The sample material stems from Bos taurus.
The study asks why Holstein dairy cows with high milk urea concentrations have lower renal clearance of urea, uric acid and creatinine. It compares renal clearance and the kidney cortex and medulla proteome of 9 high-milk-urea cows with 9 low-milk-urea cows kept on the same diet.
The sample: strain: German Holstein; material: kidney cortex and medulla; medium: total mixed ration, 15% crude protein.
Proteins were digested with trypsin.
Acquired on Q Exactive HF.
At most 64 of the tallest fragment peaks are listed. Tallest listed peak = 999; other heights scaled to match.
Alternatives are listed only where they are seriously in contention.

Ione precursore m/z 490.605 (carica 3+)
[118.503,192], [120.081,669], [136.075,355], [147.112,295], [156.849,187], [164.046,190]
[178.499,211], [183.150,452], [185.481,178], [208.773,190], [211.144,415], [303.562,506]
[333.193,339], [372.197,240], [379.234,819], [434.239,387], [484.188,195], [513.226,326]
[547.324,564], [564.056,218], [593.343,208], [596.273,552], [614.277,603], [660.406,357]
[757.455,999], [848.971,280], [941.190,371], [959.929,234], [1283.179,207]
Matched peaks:
* 147.11 = y1 +K
* 333.19 = y2 +W
* 434.24 = y3 +T
* 547.32 = y4 +L
* 660.41 = y5 +L
* 757.46 = y6 +P
* 379.23 = y6++
* 513.23 = b5
* 614.28 = b6 +T
* 596.27 = b6-H2O
* 183.15 = int PL-CO
* 211.14 = int PL
Call: APNTETVPLLTWK, 0.99
PTMs: none
Elemental formula: C68H108N16O20
Backbone bonds with an ion: 8 of 12
Organism: Bos taurus
Precursor neutral mass: 1468.793 Da